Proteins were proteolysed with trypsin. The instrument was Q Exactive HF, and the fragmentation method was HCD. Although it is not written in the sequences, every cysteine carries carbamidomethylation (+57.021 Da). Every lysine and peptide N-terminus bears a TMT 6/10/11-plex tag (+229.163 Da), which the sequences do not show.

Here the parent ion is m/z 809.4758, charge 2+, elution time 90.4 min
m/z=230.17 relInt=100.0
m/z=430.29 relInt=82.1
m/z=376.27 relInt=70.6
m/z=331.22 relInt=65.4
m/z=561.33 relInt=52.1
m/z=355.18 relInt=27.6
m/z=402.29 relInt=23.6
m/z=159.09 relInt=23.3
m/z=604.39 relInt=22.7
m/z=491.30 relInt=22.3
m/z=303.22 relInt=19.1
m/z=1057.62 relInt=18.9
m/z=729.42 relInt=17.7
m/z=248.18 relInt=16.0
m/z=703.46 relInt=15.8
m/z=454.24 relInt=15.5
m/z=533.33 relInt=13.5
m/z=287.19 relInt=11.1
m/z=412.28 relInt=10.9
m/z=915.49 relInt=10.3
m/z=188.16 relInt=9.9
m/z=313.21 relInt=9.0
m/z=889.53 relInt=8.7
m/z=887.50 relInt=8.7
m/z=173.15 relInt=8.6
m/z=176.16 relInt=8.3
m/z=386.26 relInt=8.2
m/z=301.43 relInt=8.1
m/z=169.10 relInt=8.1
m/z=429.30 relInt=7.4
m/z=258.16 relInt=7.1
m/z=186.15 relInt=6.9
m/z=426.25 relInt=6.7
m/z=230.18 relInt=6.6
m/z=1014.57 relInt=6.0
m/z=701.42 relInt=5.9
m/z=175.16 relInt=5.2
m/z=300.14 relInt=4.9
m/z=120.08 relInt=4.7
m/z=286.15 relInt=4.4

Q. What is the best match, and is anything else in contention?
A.
* TVMPAWVIDK 99%

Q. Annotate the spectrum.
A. 376.27: y1, 491.30: y2, 604.39: y3, 703.46: y4, 889.53: y5, 1057.62: y7, 331.22: b1, 430.29: b2, 561.33: b3, 729.42: b5, 915.49: b6, 1014.57: b7, 412.28: b2-H2O, 303.22: a1, 402.29: a2, 533.33: a3, 701.42: a5, 887.50: a6, 169.10: internal-PA, 258.16: internal-WV-CO, 286.15: internal-WV, 300.14: internal-MPA, 355.18: internal-PAW, 454.24: internal-PAWV, 159.09: W immonium, 230.17: whole tag